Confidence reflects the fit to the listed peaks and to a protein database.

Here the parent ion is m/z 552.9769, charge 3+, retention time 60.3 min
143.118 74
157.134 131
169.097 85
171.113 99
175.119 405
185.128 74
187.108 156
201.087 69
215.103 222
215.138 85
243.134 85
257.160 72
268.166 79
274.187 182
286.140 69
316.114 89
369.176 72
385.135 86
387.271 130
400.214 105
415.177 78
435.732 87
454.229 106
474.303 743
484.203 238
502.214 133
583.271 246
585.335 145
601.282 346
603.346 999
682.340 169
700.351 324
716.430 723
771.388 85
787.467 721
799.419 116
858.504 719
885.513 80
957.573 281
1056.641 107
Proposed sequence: VDAESVVVAALESLVR
P(correct): 0.99
Mods: none
Chemical formula: C72H125N19O25
Error: -0.3 ppm
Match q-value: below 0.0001
Precursor neutral mass: 1655.909 Da
Residues the ladder does not order: V1-D2, E4-S5
Assigned peaks: {"internal-VA-CO": 143.118, "internal-AL-CO": 157.134, "internal-VA": 171.113, "y1": 175.119, "internal-AL": 185.128, "a2": 187.108, "internal-AE": 201.087, "b2": 215.103, "internal-LE-CO": 215.138, "internal-LE": 243.134, "y2-NH3": 257.160, "y2": 274.187, "b3": 286.140, "internal-DAE": 316.114, "y3": 387.271, "y4": 474.303, "b5-H2O": 484.203, "b5": 502.214, "b6-H2O": 583.271, "y5-H2O": 585.335, "b6": 601.282, "y5": 603.346, "b7-H2O": 682.340, "b7": 700.351, "y6": 716.430, "y7": 787.467, "b8": 799.419, "y8": 858.504, "y9": 957.573, "y10": 1056.641}

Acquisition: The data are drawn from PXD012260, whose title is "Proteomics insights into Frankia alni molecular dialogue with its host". The material is from Frankia alni ACN14a. The proteins were cleaved with trypsin. Run on Q Exactive.